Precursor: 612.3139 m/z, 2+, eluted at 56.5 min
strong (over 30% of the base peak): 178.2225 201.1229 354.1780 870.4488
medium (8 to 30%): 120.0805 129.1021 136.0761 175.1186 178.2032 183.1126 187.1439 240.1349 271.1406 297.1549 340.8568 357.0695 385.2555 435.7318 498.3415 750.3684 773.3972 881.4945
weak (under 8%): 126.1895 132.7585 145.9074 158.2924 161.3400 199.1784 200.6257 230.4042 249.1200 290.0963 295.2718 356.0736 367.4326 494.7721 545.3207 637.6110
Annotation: 175.12: y1; 385.26: y3; 498.34: y4; 773.40: y6; 870.45: y7; 435.73: y7^2+; 354.18: b2
Best match: (-17.03)-QK(+114.04)PC(+57.02)DLPLR (confidence 99%)
Mods: cyclisation to pyroglutamate on the N-terminus, a diglycine remnant of ubiquitin on K2 and carbamidomethylation on C4 | Elemental formula: C52H86N16O16S | Theoretical neutral mass: 1222.6128 Da | Precursor error: +0.3 ppm | Explained intensity: 40% | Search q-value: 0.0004 | Protein match: Insulin-like growth factor 2 mRNA-binding protein 3 (IGF2BP3, O00425) | Position in protein: 191-199 | Order taken from the database: Q1-K2, C4-D5, P7-L8

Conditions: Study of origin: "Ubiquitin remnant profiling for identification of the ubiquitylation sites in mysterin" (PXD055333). Organism: Homo sapiens. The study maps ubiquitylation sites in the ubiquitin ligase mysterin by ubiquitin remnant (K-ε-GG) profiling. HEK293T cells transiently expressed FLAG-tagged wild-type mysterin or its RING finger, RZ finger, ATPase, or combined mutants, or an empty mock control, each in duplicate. Experimental condition: strain: HEK293T; material: cells; genotype: mysterin RZ finger mutant (H4509A) overexpression; extract: K-ε-GG ubiquitin remnant peptide enrichment. Digestion was done with trypsin. Instrument = Orbitrap Fusion Lumos; fragmentation = HCD.